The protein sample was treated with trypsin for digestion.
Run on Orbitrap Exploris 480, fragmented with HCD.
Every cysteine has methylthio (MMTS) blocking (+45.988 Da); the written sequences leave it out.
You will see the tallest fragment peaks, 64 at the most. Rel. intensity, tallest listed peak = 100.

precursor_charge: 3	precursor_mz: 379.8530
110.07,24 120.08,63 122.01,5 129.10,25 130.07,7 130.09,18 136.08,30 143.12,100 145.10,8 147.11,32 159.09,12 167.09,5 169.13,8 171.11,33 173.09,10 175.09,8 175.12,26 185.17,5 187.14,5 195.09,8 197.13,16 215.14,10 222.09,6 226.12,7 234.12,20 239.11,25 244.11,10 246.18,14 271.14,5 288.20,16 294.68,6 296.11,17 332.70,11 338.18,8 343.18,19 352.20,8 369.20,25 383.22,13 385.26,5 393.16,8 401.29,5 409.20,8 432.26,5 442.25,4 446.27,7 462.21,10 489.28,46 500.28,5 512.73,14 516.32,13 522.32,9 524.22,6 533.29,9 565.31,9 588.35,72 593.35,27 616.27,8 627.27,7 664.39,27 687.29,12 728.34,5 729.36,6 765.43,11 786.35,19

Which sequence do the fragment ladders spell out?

The precursor m/z of 379.8530 at charge 3+ translates to a neutral mass of 1136.537 Da.

y ions read from the C-terminal end; the starting point is water plus a proton (19.018):
y1 147.11: +128.09 = K
y2 296.11: +149.00 = C(+45.99)
y3 409.20: +113.09 = L/I
y4 524.22: +115.02 = D
y5 687.29: +163.07 = Y
y6 786.35: +99.06 = V
Remainder from the last y ion to MH+: 351.19 = a stretch that the mass alone does not identify

Start at 1.007 (a proton) and follow the b series from the N-terminus:
b2 215.14: +214.13 = a gap that may be L/I + T (this step gives no order)
b3 352.20: +137.06 = H
b 729.36: +377.16 = a stretch that the mass alone does not identify
The whole peptide (MH+ - H2O) lies 390.17 above the last b ion, matching a stretch that the mass alone does not identify

Partial sequence: <214.13>HVYDLCK. L = Leu or Ile.

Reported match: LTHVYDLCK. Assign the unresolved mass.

The gap of 214.13 is LT, calculated 214.132.
Its calculated mass is 1136.536 Da, and the precursor gives 1136.537.

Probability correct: 99%
Peak annotations: 147.11 (y1), 296.11 (y2), 409.20 (y3), 524.22 (y4), 687.29 (y5), 786.35 (y6), 462.21 (y7++), 512.73 (y8++), 215.14 (b2), 352.20 (b3), 729.36 (b6), 129.10 (y1-H2O), 130.09 (y1-NH3), 197.13 (b2-H2O), 187.14 (a2), 338.18 (int(THV)), 110.07 (Imm-H), 136.08 (Imm-Y)